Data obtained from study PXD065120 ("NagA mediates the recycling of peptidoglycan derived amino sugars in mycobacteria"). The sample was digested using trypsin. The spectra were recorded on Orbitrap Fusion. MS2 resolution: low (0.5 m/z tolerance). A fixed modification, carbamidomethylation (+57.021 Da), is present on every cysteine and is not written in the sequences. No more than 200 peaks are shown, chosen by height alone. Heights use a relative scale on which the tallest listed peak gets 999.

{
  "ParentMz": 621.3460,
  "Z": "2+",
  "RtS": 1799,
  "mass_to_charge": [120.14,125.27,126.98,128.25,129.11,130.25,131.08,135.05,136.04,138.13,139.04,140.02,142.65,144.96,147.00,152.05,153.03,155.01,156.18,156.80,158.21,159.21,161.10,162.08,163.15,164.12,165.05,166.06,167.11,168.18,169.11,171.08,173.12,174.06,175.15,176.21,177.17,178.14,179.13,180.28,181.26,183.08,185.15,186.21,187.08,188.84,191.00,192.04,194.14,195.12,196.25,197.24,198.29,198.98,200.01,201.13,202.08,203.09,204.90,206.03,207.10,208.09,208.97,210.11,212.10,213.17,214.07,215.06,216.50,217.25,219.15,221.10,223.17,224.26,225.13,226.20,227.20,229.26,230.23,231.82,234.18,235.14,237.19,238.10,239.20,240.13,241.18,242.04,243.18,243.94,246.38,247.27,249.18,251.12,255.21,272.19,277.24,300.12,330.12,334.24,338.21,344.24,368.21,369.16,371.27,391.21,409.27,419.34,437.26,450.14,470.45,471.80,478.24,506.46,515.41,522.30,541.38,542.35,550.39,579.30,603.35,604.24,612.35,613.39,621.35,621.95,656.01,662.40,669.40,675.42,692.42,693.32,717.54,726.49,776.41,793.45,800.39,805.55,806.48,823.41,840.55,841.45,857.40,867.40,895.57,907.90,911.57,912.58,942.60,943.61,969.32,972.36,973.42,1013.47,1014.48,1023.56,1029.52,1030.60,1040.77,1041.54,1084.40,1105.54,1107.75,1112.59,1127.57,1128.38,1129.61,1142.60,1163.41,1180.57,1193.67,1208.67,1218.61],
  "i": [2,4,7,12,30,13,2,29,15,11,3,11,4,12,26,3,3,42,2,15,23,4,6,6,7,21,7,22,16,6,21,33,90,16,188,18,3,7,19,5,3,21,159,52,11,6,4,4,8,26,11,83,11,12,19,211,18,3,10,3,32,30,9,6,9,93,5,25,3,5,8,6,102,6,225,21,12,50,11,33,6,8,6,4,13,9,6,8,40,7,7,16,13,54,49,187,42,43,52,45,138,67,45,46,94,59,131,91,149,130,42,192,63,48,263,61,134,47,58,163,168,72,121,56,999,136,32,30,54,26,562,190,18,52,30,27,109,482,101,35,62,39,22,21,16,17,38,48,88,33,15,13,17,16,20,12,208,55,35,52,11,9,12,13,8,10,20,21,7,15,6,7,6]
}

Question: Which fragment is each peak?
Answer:
- y(1), 175.15
- y(4), 450.14
- y(5), 579.30
- y(6), 692.42
- y(7), 805.55
- y(8), 942.60
- y(8) 2+, 471.80
- y(9), 1029.52
- y(9) 2+, 515.41
- y(10), 1142.60
- b(2), 213.17
- b(3), 300.12
- b(4), 437.26
- b(5), 550.39
- y(1)-NH3, 158.21
- y(6)-NH3, 675.42
- y(9)-H2O 2+, 506.46
- b(2)-H2O, 195.12
- b(4)-H2O, 419.34
- a(2), 185.15
- a(3), 272.19
- a(4), 409.27
- precursor-H2O 2+, 612.35
- y(6) M+1, 693.32
- y(7) M+1, 806.48
- y(8) M+1, 943.61
- y(9) M+1, 1030.60

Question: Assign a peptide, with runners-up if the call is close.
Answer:
1. VLSHIIESSTR (99%)

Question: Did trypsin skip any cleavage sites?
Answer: Missed cleavages: none.

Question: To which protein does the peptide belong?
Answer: EcsC protein family protein (MSMEG_5048, A0R2B0), residues 31 to 41.

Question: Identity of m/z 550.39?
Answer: It is b(5) at m/z 550.39: the first 5 residues (VLSHI), charge 1+.

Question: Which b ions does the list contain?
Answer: b2, b3, b4 and b5.